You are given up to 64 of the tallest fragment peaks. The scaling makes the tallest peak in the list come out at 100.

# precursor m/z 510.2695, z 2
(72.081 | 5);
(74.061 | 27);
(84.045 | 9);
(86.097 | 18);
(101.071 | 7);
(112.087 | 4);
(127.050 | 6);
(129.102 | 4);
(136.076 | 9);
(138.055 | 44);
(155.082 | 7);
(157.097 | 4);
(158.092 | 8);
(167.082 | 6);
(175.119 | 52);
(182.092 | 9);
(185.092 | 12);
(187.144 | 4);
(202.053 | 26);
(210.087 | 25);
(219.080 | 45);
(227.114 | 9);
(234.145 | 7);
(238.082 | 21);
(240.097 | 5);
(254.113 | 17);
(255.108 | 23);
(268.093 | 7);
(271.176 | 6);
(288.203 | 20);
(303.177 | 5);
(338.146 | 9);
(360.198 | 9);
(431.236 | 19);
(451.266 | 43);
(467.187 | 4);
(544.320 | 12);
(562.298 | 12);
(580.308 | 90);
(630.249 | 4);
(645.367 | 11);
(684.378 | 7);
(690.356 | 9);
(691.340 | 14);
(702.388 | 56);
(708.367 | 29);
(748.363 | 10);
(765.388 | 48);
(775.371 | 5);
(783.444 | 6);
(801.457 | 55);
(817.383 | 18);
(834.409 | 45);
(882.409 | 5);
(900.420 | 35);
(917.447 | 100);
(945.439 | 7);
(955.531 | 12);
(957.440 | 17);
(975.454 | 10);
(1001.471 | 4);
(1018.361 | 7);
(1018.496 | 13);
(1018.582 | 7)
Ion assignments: 72.081 immonium V, 74.061 immonium T, 86.097 immonium L/I, 112.087 immonium R-NH3, 155.082 b2-CH4SO, 158.092 y1-NH3, 175.119 y1, 219.080 b2, 303.177 y3, 360.198 y4, 431.236 y5, 544.320 y6, 645.367 y7, 684.378 y8-H2O, 702.388 y8, 783.444 y9-H2O, 801.457 y9
Peptide candidates:
1) AM(+15.99)VGTIAGAGR, probability 0.99
Modifications: oxidation on M2
Calculated monoisotopic mass: 1018.5230 Da
Explained intensity: 29%
Bond coverage: 8 of 10
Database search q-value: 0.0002
Protein's organism: Nitrososphaera viennensis
Observed mass: 1018.524 Da
Residues the ladder does not order: A1-M2, A9-G10

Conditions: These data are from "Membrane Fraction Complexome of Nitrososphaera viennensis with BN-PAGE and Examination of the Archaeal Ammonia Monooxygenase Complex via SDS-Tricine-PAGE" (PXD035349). Biological source: Nitrososphaera viennensis EN76. Membrane fractions were isolated by ultracentrifugation, solubilised with DDM and separated by 3-12% BN-PAGE or 15% SDS-Tricine-PAGE. Gel bands were reduced, alkylated and digested with trypsin, chymotrypsin or GluC, then desalted on C18 StageTips. Analysis by nanoLC-MS/MS on a Q Exactive HF-X with HCD. The proteins had been digested by trypsin. Charge deconvolution was applied to those fragments whose charge was readable.